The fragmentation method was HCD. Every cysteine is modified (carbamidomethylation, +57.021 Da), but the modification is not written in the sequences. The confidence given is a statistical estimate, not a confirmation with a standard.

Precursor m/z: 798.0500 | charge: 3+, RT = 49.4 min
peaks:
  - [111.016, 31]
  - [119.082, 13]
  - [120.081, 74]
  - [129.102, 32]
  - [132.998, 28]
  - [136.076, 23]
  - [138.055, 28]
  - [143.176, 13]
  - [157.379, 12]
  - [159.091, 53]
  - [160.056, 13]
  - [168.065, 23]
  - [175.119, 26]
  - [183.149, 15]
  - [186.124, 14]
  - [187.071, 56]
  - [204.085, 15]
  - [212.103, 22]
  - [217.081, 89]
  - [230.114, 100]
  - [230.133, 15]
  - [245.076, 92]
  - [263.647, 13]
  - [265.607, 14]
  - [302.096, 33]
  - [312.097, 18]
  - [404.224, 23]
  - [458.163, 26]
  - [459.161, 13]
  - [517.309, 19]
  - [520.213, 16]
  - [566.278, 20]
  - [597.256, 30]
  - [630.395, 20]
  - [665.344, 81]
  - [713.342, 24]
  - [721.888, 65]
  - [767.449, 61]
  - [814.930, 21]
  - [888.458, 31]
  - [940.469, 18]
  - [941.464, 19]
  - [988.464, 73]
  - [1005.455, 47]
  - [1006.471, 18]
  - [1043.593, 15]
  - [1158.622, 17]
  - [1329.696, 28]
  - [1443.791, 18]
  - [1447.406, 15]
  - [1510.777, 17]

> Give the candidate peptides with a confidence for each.
DEGEGEFWLGNDYLHLLTQR 0.90

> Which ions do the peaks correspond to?
120.08 [imm. F], 136.08 [imm. Y], 159.09 [imm. W], 175.12 [y1], 187.07 [internal EG], 212.10 [internal TQ-H2O], 217.08 [a2], 230.11 [internal TQ], 245.08 [b2], 302.10 [b3], 404.22 [y3], 517.31 [y4], 630.40 [y5], 665.34 [y11 2+], 721.89 [y12 2+], 767.45 [y6], 814.93 [y13 2+], 888.46 [y14 2+], 1043.59 [y8], 1158.62 [y9], 1329.70 [y11]

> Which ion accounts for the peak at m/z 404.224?
You are looking at y3 at m/z 404.224, which corresponds to the last 3 residues (TQR), charge 1+.